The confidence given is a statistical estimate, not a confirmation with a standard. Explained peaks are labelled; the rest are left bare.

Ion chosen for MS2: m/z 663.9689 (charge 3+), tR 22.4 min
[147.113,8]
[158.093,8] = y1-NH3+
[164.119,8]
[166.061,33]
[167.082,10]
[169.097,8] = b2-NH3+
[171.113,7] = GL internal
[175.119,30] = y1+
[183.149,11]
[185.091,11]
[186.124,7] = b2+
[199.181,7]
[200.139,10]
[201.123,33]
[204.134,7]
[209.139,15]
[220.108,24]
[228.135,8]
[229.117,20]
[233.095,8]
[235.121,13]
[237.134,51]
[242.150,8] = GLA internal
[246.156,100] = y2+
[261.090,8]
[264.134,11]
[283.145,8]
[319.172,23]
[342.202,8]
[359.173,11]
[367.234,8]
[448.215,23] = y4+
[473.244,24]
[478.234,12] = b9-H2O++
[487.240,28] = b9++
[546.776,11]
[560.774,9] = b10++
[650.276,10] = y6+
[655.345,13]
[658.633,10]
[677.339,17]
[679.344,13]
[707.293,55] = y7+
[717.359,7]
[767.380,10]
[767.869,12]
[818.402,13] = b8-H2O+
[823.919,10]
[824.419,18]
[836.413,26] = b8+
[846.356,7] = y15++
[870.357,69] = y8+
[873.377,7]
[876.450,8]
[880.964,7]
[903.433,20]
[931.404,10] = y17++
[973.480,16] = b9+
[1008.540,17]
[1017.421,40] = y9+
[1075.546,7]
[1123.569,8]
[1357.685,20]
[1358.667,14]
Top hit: KGLAEYSSHFYGSDSDAR
Reliability: 99%
PTMs: none | Monoisotopic mass: 1988.8864 Da | Cleavages seen: 11 of 17 | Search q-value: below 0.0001

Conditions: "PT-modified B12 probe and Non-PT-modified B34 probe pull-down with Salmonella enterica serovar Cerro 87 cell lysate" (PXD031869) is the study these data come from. Biological source: Salmonella enterica subsp. enterica serovar Cerro. Sample conditions: strain: Cerro 87; material: cell lysate pull-down; medium: LB; treatment: PT-modified DNA probe B12 pull-down. Cleavage enzyme: trypsin. MS used: Q Exactive.